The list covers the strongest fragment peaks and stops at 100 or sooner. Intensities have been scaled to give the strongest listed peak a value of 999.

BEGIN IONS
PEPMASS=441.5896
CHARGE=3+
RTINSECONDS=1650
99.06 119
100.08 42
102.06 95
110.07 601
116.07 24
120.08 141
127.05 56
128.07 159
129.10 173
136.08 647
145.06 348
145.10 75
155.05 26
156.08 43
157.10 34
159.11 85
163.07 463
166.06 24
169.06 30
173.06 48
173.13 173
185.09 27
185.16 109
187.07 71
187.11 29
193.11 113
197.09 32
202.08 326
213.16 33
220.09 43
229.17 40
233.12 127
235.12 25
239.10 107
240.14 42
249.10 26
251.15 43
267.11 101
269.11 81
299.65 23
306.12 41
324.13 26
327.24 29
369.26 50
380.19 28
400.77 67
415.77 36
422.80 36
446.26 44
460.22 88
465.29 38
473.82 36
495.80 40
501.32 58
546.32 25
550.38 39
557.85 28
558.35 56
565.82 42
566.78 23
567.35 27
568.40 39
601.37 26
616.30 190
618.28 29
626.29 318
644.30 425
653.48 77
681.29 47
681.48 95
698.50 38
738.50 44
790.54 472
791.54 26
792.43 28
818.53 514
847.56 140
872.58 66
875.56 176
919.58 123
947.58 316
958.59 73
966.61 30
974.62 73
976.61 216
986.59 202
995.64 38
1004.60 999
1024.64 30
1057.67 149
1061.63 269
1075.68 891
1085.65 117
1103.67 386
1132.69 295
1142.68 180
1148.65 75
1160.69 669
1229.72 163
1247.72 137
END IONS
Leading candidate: LVRKALHEGVGSG
How sure: secure, 99%
Modifications: none; Precursor error: +0.3 ppm; Backbone bonds with an ion: 10 of 12; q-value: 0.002; Species: Homo sapiens; Observed mass: 1321.747 Da; Stretches of unproven order: L1-V2, K4-A5
Marked peaks: b(9) 1004.60 | a(10) 1075.68 | b(11) 1160.69 | imm. H 110.07 | b(7) 818.53 | a(7) 790.54 | y(2) 163.07 | b(10) 1103.67 | y(2)-H2O 145.06 | y(3)-H2O 202.08 | b(8) 947.58 | a(11) 1132.69 | a(9) 976.61 | b(9)-H2O 986.59 | b(11)-H2O 1142.68 | internal GV-CO 129.10 | b(12)-H2O 1229.72 | b(12) 1247.72 | a(8) 919.58 | b(10)-H2O 1085.65 | a(2) 185.16 | internal HE 267.11 | b(6) 681.48 | imm. E 102.06 | a(6) 653.48 | internal EG 187.07 | b(7)-H2O++ 400.77 | b(3) 369.26 | internal LH 251.15 | y(3) 220.09 | internal HEG-H2O 306.12 | b(5) 568.40 | b(5)-H2O 550.38 | b(8)-H2O++ 465.29 | internal GV 157.10 | b(2) 213.16 | internal EG-H2O 169.06 | internal LHE 380.19 | internal HEG 324.13 | internal HE-H2O 249.10

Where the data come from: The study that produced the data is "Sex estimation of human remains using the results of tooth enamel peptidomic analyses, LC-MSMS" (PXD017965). Species of origin: Homo sapiens. The study tests whether LC-MS/MS peptidomics of tooth enamel can estimate the sex of human remains by detecting X- and Y-chromosome amelogenin peptides. Teeth from 23 individuals of different archaeological age, preservation state and tooth generation (deciduous and permanent) were acid-etched and analysed. Two teeth were etched three times in succession; the others were etched once. Enamel etched with 1.5 M HCl (three 4-min or one 10-min incubation), dried, desalted on SDB-XC StageTips; nanoLC on 50 cm C18 column, Q Exactive Plus, data-dependent HCD MS/MS. Experimental condition: material: tooth enamel (archaeological remains). Undigested sample; no protease applied.